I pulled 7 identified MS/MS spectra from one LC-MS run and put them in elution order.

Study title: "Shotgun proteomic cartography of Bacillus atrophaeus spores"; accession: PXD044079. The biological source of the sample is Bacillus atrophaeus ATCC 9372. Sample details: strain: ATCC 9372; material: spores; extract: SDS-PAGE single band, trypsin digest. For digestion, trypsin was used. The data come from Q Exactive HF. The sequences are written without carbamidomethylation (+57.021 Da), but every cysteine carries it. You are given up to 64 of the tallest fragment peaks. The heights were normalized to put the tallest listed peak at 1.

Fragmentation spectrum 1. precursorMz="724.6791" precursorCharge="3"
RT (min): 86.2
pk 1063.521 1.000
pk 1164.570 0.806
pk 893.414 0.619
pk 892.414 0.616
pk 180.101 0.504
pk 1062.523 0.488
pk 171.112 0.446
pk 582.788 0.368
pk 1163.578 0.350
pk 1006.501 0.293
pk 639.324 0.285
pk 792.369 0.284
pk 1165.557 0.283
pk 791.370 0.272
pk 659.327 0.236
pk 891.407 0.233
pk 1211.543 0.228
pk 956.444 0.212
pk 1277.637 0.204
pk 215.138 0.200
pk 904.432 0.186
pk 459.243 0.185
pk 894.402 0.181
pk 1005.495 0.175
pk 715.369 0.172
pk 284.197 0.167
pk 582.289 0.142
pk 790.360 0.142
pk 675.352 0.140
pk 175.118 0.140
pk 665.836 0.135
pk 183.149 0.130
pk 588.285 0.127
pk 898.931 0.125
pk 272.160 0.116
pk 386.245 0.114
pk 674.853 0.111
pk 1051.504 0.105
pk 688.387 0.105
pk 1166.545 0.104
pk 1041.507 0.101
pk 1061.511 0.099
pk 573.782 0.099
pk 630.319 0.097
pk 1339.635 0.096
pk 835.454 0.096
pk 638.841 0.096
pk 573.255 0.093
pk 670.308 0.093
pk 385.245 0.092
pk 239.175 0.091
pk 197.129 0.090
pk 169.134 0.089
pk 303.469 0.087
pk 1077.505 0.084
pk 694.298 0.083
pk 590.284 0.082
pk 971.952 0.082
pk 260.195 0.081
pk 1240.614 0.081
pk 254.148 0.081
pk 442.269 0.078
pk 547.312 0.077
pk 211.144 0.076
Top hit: LM[+15.9949]DGATEVKCSEFADELIK
Confidence: 90%
Modified residues: oxidation on M2
Theoretical neutral mass: 2171.0126 Da
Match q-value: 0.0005
From protein: Isocitrate dehydrogenase [NADP] (BATR1942_12350, A0ABM5M049)
Matched peaks: y2 260.195; y6 688.387; y7 835.454; y16(2+) 898.931; y17(2+) 956.444; y9 1051.504; y10 1211.543; y11 1339.635
Likely interfering peptide: VALTGLTMAEHFR, charge 2, m/z 723.38; its peaks: b2 171.112; y1 175.118; y3 459.243; y4 588.285; y6 790.360; y7 891.407; y9 1061.511

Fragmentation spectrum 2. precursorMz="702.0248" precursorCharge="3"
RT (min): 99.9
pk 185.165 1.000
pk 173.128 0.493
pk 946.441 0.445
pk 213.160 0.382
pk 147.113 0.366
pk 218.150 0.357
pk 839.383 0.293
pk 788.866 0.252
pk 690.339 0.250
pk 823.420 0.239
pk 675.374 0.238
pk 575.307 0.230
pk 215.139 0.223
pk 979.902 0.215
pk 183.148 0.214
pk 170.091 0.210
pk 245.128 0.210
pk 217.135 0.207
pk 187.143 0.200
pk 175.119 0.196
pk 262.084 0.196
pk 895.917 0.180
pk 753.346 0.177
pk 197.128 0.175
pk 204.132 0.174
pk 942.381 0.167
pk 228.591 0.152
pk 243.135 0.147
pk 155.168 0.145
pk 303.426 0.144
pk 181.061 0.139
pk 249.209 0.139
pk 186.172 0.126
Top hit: VLTLTKEM[+15.9949]SDFFEETVAK
Confidence: 90%
Modified residues: oxidation on M8
Theoretical neutral mass: 2103.0446 Da
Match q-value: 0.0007
From protein: Aspartyl/glutamyl-tRNA(Asn/Gln) amidotransferase subunit B (gatB, A0ABM5LTF7)
Matched peaks: y1 147.113; a2 185.165; internal LT-CO 187.143; internal LT-H2O 197.128; b2 213.160; internal LT 215.139; y2 218.150; y13(2+) 788.866; y7 823.420; y14(2+) 839.383; y15(2+) 895.917; y16(2+) 946.441

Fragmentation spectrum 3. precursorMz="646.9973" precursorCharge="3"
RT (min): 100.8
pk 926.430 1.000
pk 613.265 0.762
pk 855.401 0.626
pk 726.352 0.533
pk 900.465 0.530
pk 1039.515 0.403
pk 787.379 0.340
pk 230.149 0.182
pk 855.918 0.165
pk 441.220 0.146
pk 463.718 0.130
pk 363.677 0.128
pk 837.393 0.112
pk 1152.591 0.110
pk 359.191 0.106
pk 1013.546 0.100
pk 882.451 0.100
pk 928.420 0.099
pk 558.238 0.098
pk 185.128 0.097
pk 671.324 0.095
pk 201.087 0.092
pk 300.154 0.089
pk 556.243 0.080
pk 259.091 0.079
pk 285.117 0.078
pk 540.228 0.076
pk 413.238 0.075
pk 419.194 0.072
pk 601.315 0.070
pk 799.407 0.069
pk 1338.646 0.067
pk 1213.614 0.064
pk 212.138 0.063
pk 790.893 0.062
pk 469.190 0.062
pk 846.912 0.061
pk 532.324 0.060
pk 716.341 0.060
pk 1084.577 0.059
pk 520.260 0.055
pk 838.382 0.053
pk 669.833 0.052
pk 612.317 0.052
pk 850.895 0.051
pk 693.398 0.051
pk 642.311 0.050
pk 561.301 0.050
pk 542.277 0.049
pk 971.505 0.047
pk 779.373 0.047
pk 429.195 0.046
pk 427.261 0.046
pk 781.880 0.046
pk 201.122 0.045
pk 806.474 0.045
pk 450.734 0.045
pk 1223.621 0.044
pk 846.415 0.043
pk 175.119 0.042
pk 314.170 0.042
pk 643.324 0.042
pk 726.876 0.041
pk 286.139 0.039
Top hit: TKEEIDALIAELGDRHE
Confidence: 99%
Modified residues: none
Theoretical neutral mass: 1937.9694 Da
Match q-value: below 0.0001
From protein: Probable glycine dehydrogenase (decarboxylating) subunit 1 (gcvPA, A0ABN3ZAU8)
Matched peaks: internal AL 185.128; internal AE 201.087; b2-H2O 212.138; b2 230.149; internal EE 259.091; y2 285.117; internal LGD 286.139; internal IDA 300.154; internal IAE 314.170; b3 359.191; y6(2+) 363.677; internal IDAL 413.238; y7-H2O(2+) 419.194; internal EIDA 429.195; y3 441.220; b8(2+) 450.734; y8(2+) 463.718; y9(2+) 520.260; y4 556.243; b5 601.315; y11(2+) 612.317; y5 613.265; y12(2+) 669.833; b6 716.341; y6 726.352; y14-H2O(2+) 781.880; b7 787.379; y14(2+) 790.893; y7-H2O 837.393; y15-H2O(2+) 846.415; y15-NH3(2+) 846.912; y7 855.401; b8-H2O 882.451; b8 900.465; y8 926.430; b9 1013.546; y9 1039.515; b10 1084.577; y10 1152.591; b11 1213.614; y11 1223.621; y12 1338.646

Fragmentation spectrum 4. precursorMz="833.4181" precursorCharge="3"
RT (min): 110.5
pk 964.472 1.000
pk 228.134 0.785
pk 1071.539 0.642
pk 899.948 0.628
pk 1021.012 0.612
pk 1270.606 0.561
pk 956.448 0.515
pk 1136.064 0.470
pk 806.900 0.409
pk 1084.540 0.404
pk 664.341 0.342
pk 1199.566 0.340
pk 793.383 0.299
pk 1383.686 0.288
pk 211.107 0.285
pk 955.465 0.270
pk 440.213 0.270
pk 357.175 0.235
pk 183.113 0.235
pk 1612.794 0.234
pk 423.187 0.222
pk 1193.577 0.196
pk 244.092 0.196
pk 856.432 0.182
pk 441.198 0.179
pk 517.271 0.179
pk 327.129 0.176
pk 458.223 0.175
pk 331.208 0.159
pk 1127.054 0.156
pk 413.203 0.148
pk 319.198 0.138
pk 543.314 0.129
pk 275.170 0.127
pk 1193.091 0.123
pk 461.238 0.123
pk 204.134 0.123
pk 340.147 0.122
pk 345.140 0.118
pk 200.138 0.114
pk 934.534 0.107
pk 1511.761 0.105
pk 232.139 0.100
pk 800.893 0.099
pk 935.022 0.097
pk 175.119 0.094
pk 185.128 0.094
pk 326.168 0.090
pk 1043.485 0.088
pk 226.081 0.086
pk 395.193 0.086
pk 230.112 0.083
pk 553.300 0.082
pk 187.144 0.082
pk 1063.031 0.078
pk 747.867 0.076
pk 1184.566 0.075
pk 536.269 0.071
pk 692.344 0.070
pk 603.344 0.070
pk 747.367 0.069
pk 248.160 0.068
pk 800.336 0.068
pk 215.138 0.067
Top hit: LNETIESVTQLADKYEFGEVGR
Confidence: 99%
Modified residues: none
Theoretical neutral mass: 2497.2336 Da
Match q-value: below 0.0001
From protein: Valine--tRNA ligase (valS, A0ABN3ZE92)
Matched peaks: y1 175.119; internal LA 185.128; internal TI-CO 187.144; a2 200.138; b2-NH3 211.107; internal TI 215.138; internal NE-H2O 226.081; b2 228.134; internal TQ 230.112; y2 232.139; internal NE 244.092; internal NET-H2O 327.129; y3 331.208; b3-NH3 340.147; internal NET 345.140; b3 357.175; b4-H2O 440.213; b4-NH3 441.198; b4 458.223; y5 517.271; b5-H2O 553.300; y6 664.341; y12(2+) 692.344; y13-H2O(2+) 747.367; y13-NH3(2+) 747.867; y7 793.383; y14(2+) 806.900; y15(2+) 856.432; y16(2+) 899.948; y17-H2O(2+) 955.465; y8 956.448; y17(2+) 964.472; y18(2+) 1021.012; y19-NH3(2+) 1063.031; y19(2+) 1071.539; y9 1084.540; y20-H2O(2+) 1127.054; y20(2+) 1136.064; y21-NH3(2+) 1184.566; y21(2+) 1193.091; y10 1199.566; y11 1270.606; y12 1383.686; y13 1511.761; y14 1612.794

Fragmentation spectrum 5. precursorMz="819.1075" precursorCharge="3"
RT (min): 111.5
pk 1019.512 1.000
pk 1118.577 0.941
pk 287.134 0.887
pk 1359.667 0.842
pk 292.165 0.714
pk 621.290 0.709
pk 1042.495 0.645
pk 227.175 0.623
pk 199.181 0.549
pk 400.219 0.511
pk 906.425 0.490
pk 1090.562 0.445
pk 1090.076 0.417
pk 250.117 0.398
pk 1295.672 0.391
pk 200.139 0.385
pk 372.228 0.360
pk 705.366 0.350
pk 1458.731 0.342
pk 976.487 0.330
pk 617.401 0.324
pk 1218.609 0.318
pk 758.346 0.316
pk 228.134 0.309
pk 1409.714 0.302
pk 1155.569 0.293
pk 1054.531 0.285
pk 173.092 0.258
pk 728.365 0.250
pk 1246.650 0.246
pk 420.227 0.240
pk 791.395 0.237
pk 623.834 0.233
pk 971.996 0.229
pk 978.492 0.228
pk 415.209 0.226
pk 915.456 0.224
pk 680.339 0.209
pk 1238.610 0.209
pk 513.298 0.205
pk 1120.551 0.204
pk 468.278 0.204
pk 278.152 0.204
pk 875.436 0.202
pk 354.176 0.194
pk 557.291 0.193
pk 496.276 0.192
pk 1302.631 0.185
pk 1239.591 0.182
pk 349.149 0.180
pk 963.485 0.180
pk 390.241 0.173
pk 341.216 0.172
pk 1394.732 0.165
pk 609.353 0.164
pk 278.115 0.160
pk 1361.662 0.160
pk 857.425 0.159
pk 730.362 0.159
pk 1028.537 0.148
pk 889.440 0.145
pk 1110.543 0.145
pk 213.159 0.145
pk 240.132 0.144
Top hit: TANILLNGSLVGFIGQVHPTM[+15.9949]EK
Confidence: 99%
Modified residues: oxidation on M21
Theoretical neutral mass: 2454.2941 Da
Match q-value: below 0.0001
From protein: Phenylalanine--tRNA ligase beta subunit (pheT, A0ABM5LZQ7)
Matched peaks: b2 173.092; b3 287.134; internal NIL 341.216; b4 400.219; b5-NH3 496.276; b5 513.298; y5-CH4SO 557.291; b6-NH3 609.353; y5 621.290; y12(2+) 680.339; y6 758.346; y7 857.425; y17(2+) 915.456; y18-NH3(2+) 963.485; y18(2+) 971.996; y9-CH4SO 978.492; y19(2+) 1028.537; y9 1042.495; b21(2+) 1090.562; y10 1155.569; y12-CH4SO 1295.672; y11 1302.631; y12 1359.667; y13-CH4SO 1394.732; y13 1458.731
Likely interfering peptide: NYAASLVRDEVYVTFLAEHMK, charge 3, m/z 819.41; its peaks: b2 278.115; y2 278.152; b3 349.149; y3 415.209; y7 875.436; y8 976.487; b11 1218.609; y10 1238.610

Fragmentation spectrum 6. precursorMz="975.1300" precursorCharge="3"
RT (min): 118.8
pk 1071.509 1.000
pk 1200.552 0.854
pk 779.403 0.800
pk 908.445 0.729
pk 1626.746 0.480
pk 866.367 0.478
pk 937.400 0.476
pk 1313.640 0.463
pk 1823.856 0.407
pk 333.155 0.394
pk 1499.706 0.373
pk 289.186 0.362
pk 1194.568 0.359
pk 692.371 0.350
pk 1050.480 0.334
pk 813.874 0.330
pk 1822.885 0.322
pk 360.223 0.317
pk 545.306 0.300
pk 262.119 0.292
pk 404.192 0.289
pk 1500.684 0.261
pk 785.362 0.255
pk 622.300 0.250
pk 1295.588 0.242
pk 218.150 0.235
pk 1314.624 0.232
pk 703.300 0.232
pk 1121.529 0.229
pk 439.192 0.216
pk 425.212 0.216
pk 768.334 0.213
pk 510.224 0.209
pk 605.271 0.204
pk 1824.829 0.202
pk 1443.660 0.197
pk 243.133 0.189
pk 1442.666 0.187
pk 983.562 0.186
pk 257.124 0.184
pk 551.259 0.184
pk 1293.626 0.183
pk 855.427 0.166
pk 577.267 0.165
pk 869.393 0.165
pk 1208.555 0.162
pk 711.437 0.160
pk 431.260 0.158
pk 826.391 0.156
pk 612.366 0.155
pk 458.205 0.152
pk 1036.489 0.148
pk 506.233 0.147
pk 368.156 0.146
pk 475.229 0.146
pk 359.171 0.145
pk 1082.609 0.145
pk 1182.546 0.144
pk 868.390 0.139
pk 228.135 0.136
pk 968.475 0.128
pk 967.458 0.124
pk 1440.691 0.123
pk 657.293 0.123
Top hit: FNAAFAYTVDGGPLGELEYESFNAAAAK
Confidence: 99%
Modified residues: none
Theoretical neutral mass: 2922.3712 Da
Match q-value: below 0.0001
From protein: Peptidase T (pepT, A0ABM5M2F4)
Matched peaks: y2 218.150; internal EL 243.133; internal NAA 257.124; b2 262.119; y3 289.186; b3 333.155; y4 360.223; b4 404.192; y5 431.260; y6 545.306; b5 551.259; b6-NH3 605.271; b6 622.300; y7 692.371; b7-NH3 768.334; y8 779.403; b7 785.362; y16(2+) 855.427; b8-H2O 868.390; y9 908.445; b9-H2O 967.458; y10 1071.509; y11-H2O 1182.546; y11 1200.552; y12 1313.640; y13 1442.666; y13 isotope 1443.660; y14 1499.706

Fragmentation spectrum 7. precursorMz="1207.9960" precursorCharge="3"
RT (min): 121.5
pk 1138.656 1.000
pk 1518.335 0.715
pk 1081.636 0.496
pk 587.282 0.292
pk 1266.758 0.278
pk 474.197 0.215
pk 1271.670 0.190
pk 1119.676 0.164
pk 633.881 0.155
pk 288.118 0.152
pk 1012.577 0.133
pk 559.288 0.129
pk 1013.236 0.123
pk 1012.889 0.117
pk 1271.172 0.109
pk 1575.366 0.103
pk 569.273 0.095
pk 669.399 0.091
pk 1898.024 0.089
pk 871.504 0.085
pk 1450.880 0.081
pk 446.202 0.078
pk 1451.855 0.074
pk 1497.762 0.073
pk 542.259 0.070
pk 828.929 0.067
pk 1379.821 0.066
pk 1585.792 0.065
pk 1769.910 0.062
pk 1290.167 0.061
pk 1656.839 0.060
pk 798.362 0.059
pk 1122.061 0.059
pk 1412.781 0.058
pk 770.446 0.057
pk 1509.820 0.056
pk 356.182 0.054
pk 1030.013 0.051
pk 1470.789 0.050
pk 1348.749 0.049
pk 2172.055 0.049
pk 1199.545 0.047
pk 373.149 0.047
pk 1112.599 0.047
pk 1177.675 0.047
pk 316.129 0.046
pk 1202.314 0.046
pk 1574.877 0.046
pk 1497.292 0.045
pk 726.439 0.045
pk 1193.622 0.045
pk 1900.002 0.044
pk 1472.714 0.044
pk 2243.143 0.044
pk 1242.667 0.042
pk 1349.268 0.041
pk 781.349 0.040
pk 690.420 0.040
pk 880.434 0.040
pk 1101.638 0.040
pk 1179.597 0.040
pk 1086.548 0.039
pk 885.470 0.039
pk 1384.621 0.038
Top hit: TGEWLPNQTLEDIREYLIAIKGPLTTPIGGGIR
Confidence: 90%
Modified residues: none
Theoretical neutral mass: 3620.9566 Da
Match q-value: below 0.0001
From protein: Isocitrate dehydrogenase [NADP] (BATR1942_12350, A0ABM5M049)
Matched peaks: b3 288.118; internal EW 316.129; internal GEW 373.149; a4 446.202; b4 474.197; a5 559.288; b5-H2O 569.273; b5 587.282; y13(2+) 633.881; y7 669.399; y14(2+) 690.420; y8 770.446; b7-NH3 781.349; y9 871.504; b17(2+) 1030.013; y11 1081.636; b18(2+) 1086.548; y21(2+) 1119.676; b19(2+) 1122.061; y12 1138.656; parent-NH3(3+) 1202.314; b21(2+) 1242.667; y13 1266.758; b22(2+) 1271.172; b22(2+) isotope 1271.670; y25(2+) 1348.749; y14 1379.821; b12 1384.621; y26(2+) 1412.781; y15 1450.880; y28-NH3(2+) 1509.820; y28(2+) 1518.335; y29(2+) 1574.877; y29(2+) isotope 1575.366; b18 2172.055; b19 2243.143